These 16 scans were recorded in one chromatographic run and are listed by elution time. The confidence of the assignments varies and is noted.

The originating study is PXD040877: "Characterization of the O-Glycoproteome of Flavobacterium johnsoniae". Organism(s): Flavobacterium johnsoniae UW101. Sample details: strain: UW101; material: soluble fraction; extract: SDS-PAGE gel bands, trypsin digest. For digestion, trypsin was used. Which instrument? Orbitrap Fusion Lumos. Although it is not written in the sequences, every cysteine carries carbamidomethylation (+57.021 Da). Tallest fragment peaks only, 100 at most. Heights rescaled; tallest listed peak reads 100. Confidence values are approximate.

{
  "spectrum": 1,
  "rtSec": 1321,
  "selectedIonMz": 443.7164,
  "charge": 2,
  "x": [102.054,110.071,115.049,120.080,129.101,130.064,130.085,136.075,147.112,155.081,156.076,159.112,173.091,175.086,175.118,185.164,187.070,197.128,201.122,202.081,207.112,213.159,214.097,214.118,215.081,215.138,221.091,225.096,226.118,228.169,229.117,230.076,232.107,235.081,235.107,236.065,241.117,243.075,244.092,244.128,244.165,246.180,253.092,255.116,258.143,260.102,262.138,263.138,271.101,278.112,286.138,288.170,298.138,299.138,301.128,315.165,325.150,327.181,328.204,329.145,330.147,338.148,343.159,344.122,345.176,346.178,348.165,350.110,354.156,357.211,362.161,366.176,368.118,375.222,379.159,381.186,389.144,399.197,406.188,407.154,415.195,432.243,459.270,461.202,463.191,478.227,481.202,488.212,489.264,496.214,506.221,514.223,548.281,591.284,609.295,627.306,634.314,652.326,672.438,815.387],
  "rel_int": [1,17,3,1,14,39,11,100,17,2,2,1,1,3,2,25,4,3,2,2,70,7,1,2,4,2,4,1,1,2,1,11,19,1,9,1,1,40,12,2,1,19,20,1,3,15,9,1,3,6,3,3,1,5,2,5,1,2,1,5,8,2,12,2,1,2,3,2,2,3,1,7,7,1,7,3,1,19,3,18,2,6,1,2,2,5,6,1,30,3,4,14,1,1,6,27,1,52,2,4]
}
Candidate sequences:
1. AYYGGEVK (0.99)
Modifications: none; Calculated monoisotopic mass: 885.4232 Da; Explained intensity: 52%; Organism: Flavobacterium johnsoniae; Neutral mass: 885.418 Da
Ions assigned: 136.075 [Y immonium]; 207.112 [a2]; 652.326 [y6]; 489.264 [y5]; 246.180 [y2]; 399.197 [y7-H2O²⁺]; 407.154 [YGGE internal]; 147.112 [y1]; 129.101 [y1-H2O]; 343.159 [GGEV internal]; 244.092 [GGE internal]; 130.085 [y1-NH3]; 235.107 [b2]; 278.112 [YGG internal]; 432.243 [y4]; 221.091 [YG internal]; 815.387 [y7]; 187.070 [GE internal]; 286.138 [GEV internal]; 357.211 [y3-H2O]; 115.049 [GG internal]; 228.169 [y2-H2O]; 201.122 [EV-CO internal]; 229.117 [EV internal]; 375.222 [y3]; 634.314 [y6-H2O]; 102.054 [E immonium]

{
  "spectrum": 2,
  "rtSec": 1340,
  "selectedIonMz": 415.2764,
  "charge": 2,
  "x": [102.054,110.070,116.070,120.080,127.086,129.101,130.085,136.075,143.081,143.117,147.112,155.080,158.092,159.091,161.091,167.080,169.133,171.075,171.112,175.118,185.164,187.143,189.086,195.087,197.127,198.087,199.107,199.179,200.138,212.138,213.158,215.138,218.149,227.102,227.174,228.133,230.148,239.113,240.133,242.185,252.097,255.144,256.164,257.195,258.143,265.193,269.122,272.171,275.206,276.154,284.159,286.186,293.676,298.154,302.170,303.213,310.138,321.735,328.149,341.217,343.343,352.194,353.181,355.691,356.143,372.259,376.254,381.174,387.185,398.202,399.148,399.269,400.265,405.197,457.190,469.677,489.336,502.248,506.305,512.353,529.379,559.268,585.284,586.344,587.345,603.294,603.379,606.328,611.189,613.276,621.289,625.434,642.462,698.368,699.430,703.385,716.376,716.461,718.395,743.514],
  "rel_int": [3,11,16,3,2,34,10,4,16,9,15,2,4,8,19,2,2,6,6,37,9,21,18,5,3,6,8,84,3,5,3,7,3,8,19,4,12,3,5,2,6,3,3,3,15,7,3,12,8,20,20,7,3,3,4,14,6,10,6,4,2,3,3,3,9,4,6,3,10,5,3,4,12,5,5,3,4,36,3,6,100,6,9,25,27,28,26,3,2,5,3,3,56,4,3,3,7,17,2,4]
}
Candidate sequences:
1. ILNLTKK (0.45)
2. LINLTKK (0.45)
Neutral mass: 828.538 Da
Ions assigned, taking the likeliest candidate: 199.179 [a2]; 129.101 [y1-H2O]; 603.379 [y5]; 227.174 [b2]; 716.461 [y6]; 147.112 [y1]; 130.085 [y1-NH3]; 275.206 [y2]; 376.254 [y3]; 341.217 [b3]; 489.336 [y4]; 257.195 [y2-H2O]; 699.430 [y6-NH3]
Likely co-fragmented peptide: STILLKR (2+), giving 175.118 [y1]; 189.086 [b2]; 302.170 [b3]; 303.213 [y2]; 529.379 [y4]; 642.462 [y5]; 743.514 [y6]

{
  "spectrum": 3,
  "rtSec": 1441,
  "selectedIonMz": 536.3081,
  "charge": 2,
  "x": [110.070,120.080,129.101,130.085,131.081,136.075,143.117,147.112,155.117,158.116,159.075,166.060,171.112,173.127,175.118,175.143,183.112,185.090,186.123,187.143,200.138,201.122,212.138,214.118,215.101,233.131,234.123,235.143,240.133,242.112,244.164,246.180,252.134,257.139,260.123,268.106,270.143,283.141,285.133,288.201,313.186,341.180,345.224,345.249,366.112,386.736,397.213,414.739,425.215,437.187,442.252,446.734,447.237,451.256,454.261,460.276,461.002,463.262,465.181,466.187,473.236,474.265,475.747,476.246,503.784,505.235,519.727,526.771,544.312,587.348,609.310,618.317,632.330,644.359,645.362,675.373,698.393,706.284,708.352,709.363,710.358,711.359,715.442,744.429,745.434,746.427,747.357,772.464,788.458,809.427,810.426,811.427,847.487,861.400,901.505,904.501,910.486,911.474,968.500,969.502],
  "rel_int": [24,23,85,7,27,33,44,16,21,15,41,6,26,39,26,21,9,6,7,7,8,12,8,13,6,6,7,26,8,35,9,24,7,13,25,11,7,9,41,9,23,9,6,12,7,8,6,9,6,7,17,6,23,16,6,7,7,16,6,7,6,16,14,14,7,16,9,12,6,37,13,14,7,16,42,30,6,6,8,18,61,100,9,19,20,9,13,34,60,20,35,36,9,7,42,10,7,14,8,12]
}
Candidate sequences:
1. GIEGKIEAVR (0.95)
Modifications: none; Calculated monoisotopic mass: 1070.6084 Da; Explained intensity: 16%; Organism: Flavobacterium johnsoniae; Neutral mass: 1070.602 Da
Ions assigned: 143.117 [a2]; 901.505 [y8]; 587.348 [y5]; 772.464 [y7]; 175.118 [y1]; 171.112 [b2]; 442.252 [y8-H2O²⁺]; 451.256 [y8²⁺]; 474.265 [y4]; 715.442 [y6]; 386.736 [y7²⁺]; 345.224 [y3]

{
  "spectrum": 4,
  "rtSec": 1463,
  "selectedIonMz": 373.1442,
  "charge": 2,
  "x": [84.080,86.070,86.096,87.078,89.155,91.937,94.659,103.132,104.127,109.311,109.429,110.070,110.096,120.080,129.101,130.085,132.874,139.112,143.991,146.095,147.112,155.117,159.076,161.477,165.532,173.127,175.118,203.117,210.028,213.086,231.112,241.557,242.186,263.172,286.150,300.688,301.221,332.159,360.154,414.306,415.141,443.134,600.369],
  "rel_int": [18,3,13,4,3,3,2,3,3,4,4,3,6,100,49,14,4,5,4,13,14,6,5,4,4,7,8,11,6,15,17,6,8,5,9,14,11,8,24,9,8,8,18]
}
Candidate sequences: no reliable match
Neutral mass: 744.274 Da

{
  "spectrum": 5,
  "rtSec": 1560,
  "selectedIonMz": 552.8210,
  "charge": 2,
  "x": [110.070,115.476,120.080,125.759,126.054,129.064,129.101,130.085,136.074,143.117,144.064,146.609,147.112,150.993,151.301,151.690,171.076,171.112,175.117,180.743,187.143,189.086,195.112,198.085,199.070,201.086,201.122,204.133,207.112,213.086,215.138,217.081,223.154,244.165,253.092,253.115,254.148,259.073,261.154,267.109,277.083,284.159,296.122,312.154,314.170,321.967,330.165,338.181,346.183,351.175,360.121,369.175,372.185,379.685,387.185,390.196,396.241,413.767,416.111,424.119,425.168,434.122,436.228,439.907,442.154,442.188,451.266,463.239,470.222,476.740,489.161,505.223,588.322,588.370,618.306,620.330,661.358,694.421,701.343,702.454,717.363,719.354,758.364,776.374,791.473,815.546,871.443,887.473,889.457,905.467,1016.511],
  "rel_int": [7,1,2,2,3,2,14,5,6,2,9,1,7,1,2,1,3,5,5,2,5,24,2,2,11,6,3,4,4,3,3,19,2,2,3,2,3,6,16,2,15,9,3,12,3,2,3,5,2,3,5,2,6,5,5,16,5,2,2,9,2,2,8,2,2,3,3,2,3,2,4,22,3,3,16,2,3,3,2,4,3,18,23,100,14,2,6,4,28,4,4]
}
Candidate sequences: unknown
Neutral mass: 1103.627 Da
A peptide near this m/z would explain some peaks: DTIGTIDEGGK (2+), giving 147.112 [y1]; 204.133 [y2]; 217.081 [b2]; 261.154 [y3]; 330.165 [b3]; 387.185 [b4]; 390.196 [y4]; 505.223 [y5]; 618.306 [y6]; 719.354 [y7]; 776.374 [y8]; 889.457 [y9]

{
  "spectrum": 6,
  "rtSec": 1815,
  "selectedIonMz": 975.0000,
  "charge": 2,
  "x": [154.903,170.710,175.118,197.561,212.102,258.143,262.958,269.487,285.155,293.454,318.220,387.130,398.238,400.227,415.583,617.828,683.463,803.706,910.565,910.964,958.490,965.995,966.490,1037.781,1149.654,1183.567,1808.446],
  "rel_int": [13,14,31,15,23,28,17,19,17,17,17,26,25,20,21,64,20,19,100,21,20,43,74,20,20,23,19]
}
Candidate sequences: no peptide assigned
Neutral mass: 1947.985 Da

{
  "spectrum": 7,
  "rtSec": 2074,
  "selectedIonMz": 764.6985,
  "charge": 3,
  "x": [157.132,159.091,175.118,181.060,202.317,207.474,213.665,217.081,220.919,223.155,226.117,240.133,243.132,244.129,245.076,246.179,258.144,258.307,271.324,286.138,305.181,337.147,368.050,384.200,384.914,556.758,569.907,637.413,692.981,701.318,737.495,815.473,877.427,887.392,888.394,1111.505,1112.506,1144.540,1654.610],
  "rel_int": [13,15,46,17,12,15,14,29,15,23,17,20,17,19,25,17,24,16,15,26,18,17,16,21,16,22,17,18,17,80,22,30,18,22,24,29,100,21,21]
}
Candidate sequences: no reliable match
Neutral mass: 2291.074 Da

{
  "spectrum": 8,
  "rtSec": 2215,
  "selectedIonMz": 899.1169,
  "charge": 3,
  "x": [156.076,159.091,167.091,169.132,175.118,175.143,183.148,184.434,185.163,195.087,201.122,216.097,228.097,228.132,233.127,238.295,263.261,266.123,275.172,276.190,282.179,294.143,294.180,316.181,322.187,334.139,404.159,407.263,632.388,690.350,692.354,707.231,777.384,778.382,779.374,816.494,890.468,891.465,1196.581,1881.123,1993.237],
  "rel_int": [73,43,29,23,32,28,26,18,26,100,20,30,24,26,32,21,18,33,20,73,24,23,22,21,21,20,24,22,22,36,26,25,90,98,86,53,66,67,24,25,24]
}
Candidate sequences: unassigned
Neutral mass: 2694.329 Da

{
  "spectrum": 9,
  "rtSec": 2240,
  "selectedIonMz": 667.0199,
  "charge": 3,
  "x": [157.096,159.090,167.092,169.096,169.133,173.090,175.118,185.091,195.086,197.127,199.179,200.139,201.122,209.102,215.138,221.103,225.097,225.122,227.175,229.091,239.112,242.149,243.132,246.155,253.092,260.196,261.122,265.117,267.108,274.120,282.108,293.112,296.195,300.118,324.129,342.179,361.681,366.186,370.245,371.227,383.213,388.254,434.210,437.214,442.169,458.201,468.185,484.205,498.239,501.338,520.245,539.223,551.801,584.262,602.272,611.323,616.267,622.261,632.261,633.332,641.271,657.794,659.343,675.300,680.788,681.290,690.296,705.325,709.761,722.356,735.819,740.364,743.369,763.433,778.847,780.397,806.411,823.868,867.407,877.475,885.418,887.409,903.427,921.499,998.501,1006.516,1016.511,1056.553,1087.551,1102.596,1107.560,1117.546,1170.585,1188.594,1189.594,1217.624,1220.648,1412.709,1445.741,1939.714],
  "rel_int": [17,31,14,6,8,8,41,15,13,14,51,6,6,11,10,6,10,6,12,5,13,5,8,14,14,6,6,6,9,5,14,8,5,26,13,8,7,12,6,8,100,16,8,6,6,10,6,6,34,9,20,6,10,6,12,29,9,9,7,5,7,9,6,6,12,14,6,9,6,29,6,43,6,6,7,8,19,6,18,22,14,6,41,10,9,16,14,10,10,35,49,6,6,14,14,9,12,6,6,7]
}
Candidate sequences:
1. VDLINNLDPAKFEVQQR (0.65)
2. something else (0.35)
Neutral mass: 1998.038 Da
Ions assigned: 175.118 [y1]; 1102.596 [y9]; 806.411 [y6]; 551.801 [y9²⁺]; 1217.624 [y10]; 659.343 [y5]

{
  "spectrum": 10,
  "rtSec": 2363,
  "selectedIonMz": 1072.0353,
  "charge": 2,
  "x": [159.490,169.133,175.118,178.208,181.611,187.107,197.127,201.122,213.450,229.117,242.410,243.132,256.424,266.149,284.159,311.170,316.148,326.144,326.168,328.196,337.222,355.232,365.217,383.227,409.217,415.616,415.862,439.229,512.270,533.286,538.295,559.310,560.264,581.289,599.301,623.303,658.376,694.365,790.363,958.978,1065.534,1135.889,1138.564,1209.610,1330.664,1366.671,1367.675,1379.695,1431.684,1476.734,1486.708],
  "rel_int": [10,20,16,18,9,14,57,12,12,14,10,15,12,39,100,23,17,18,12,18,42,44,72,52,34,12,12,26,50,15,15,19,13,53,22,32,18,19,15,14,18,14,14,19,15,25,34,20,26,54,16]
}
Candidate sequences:
1. DIPVNQPAKDLEIWDYAR (0.80)
2. something else (0.20)
Neutral mass: 2142.056 Da
Ions assigned: 1476.734 [y12]; 409.217 [y3]; 1379.695 [y11]; 1065.534 [y8]; 175.118 [y1]; 229.117 [b2]; 326.168 [b3]; 201.122 [a2]

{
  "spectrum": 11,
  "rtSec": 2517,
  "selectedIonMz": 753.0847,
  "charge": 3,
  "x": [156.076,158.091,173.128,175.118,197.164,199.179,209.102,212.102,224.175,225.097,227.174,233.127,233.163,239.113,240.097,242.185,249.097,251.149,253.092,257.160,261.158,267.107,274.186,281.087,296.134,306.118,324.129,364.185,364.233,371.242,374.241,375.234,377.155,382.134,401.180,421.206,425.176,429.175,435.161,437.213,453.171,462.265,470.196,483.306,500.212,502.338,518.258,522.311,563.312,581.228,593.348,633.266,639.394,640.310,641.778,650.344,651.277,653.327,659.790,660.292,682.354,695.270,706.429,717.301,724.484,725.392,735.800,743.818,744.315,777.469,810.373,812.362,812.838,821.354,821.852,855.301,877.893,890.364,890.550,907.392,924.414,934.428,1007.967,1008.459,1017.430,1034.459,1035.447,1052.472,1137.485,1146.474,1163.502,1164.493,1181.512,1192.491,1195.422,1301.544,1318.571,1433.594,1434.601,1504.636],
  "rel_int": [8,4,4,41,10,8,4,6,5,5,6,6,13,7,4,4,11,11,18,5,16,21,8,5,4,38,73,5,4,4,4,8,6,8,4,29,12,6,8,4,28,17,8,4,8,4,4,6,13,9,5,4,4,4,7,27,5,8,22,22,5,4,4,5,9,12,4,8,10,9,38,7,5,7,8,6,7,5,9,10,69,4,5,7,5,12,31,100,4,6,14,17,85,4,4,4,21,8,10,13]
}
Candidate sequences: none found
Neutral mass: 2256.232 Da

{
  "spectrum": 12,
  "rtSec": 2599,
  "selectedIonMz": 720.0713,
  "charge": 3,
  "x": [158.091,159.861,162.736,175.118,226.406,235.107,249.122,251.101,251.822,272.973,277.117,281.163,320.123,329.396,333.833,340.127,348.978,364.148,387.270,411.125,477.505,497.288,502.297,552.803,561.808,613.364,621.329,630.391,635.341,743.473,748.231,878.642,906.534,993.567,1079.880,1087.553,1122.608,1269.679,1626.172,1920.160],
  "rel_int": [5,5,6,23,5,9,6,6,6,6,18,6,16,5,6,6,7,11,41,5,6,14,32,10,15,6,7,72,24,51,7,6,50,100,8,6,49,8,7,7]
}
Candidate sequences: unknown
Neutral mass: 2157.192 Da

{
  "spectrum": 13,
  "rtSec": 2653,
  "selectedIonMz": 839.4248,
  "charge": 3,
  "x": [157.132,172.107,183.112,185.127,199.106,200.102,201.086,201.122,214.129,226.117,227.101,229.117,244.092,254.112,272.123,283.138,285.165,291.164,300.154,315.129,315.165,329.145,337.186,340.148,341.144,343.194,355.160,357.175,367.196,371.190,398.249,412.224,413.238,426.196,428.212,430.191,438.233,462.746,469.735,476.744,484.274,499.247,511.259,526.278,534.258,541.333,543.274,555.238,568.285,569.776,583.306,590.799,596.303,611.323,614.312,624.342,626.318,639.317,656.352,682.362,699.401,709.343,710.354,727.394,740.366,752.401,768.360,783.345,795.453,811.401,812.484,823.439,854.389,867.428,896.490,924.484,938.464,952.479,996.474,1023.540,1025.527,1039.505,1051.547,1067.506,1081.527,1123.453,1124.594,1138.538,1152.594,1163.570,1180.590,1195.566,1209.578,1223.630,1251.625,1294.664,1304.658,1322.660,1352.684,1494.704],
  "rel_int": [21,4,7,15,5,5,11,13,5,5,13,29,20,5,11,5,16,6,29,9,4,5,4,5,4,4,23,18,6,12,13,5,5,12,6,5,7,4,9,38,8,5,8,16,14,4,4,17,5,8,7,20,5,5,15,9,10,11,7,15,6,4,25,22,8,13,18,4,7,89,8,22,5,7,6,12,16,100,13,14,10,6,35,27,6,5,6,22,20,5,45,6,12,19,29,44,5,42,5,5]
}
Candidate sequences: unknown
Neutral mass: 2515.253 Da

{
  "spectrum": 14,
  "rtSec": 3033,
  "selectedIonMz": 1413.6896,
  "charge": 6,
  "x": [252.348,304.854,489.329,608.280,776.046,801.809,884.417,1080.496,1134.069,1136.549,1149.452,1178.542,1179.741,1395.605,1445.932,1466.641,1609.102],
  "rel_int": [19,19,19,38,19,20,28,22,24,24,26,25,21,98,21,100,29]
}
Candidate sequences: not identified
Neutral mass: 8476.094 Da

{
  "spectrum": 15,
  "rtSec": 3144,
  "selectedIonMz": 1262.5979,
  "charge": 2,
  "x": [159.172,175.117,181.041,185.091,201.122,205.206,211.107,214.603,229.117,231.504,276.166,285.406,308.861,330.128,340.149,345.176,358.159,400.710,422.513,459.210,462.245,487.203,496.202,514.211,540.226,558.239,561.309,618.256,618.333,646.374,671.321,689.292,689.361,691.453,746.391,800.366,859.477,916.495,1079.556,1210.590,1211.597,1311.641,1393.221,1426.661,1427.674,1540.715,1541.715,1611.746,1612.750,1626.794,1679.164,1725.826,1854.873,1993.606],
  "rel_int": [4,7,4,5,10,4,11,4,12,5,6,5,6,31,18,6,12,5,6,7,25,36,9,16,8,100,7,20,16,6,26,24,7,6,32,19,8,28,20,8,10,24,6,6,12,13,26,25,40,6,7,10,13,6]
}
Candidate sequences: not identified
Neutral mass: 2523.181 Da

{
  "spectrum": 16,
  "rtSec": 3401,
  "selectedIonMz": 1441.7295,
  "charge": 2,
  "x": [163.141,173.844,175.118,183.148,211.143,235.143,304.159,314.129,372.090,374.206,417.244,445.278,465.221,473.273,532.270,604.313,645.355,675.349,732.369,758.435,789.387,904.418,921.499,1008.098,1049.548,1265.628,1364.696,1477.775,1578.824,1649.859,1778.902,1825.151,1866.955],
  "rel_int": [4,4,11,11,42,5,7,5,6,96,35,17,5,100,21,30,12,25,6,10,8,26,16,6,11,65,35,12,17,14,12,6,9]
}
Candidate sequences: unknown
Neutral mass: 2881.444 Da